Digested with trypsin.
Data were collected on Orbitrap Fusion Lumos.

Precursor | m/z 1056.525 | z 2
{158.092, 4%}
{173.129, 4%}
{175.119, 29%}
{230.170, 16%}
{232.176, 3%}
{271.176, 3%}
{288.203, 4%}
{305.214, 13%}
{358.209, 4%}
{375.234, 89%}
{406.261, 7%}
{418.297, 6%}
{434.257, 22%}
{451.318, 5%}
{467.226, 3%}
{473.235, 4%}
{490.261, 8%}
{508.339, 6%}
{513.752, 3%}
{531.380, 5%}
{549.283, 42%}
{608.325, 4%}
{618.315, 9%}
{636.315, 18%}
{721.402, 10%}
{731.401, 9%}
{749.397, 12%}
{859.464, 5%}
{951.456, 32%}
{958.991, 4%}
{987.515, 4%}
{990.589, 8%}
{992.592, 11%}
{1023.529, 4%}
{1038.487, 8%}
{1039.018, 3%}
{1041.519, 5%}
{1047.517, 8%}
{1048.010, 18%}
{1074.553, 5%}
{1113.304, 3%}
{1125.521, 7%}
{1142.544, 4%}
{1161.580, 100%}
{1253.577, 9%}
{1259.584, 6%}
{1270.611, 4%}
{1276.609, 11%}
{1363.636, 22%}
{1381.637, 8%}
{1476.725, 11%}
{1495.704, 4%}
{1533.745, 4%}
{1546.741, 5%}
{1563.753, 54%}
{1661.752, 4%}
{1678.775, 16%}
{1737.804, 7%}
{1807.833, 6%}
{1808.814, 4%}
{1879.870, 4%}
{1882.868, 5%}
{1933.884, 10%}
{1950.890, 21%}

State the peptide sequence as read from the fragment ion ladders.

Precursor m/z 1056.525 at 2+ works out to 2111.035 Da neutral mass.

From a start of water plus a proton (19.018), the y ions read from the C-terminal end:
y1 175.119: +156.101 = R
y2 288.203: +113.084 = L/I
y3 375.234: +87.031 = S
y4 490.261: +115.027 = D
y5 618.315: +128.054 = Q
y6 731.401: +113.086 = L/I
y7 859.464: +128.063 = Q
y8 987.515: +128.051 = Q
y9 1074.553: +87.038 = S
y10 1161.580: +87.027 = S
y11 1276.609: +115.029 = D
y12 1363.636: +87.027 = S
y13 1476.725: +113.089 = L/I
y14 1563.753: +87.028 = S
y15 1678.775: +115.022 = D
Taking the last y ion from MH+ leaves 433.27 = E with the terminal +304.21

The b series is read from the N-terminus and starts from a proton (1.007):
b1 434.257: +433.250 = E with the terminal +304.21
b2 549.283: +115.026 = D
b3 636.315: +87.032 = S
b4 749.397: +113.082 = L/I
b6 951.456: +202.059 = a gap that may be A + M, or C + V, or D + S (this step gives no order)
b7 1038.487: +87.031 = S
b8 1125.521: +87.034 = S
b9 1253.577: +128.056 = Q
b10 1381.637: +128.060 = Q
b 1737.804: +356.167 = a stretch that the mass alone does not identify
Step from the last b ion to MH+ less water: 356.23 = a stretch that the mass alone does not identify

(tmtpro)-EDSLSDSSQQLQDSLR is the matched peptide, and its calculated mass is 2111.030 Da. Telling L from I takes more than these masses.

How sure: 99%
Labelled peaks: 158.092 is y1-NH3; 175.119 is y1; 271.176 is y2-NH3; 288.203 is y2; 305.214 is tag ion; 358.209 is y3-NH3; 375.234 is y3; 406.261 is a1; 434.257 is b1; 473.235 is y4-NH3; 490.261 is y4; 549.283 is b2; 608.325 is a3; 618.315 is y5; 636.315 is b3; 721.402 is a4; 731.401 is y6; 749.397 is b4; 859.464 is y7; 951.456 is b6; 987.515 is y8; 1038.487 is b7; 1047.517 is precursor-H2O++; 1048.010 is precursor-NH3++; 1074.553 is y9; 1125.521 is b8; 1161.580 is y10; 1253.577 is b9; 1259.584 is y11-NH3; 1276.609 is y11; 1363.636 is y12; 1381.637 is b10; 1476.725 is y13; 1546.741 is y14-NH3; 1563.753 is y14; 1661.752 is y15-NH3; 1678.775 is y15; 1737.804 is b13